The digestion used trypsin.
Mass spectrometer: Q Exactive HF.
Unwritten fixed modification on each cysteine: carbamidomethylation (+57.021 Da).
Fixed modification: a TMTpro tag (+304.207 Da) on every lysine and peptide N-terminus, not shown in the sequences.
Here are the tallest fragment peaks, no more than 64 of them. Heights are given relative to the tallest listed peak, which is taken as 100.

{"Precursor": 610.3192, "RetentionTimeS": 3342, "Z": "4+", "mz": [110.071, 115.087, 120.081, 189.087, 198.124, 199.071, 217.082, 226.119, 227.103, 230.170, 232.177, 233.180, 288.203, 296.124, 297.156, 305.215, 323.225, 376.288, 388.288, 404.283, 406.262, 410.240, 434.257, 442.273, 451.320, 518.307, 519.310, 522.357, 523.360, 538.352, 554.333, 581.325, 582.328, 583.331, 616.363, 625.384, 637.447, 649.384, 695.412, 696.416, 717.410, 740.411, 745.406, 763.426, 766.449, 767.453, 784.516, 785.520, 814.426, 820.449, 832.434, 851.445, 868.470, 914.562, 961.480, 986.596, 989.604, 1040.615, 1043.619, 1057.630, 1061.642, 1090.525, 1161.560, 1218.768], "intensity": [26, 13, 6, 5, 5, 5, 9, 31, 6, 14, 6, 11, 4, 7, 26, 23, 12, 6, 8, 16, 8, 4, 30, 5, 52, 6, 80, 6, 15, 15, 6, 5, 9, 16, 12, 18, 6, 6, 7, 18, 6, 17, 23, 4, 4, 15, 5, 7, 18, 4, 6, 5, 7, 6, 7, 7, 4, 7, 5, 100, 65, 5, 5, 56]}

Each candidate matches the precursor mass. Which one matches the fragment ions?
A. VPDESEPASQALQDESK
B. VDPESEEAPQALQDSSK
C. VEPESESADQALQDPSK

Choice B, VDPESEEAPQALQDSSK. The b and y ions that match come to 7 for A, 13 for B and 3 for C.

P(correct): 99%
Ions assigned: y1 451.320, y2 538.352, y3 625.384, y4 740.411, y5 868.470, b1 404.283, b2 519.310, b3 616.363, b4 745.406, b5 832.434, b6 961.480, b7 1090.525, b8 1161.560, y5-NH3 851.445, b5-H2O 814.426, a1 376.288, a4 717.410, int(APQ) 297.156, int(PQAL) 410.240, tag ion 305.215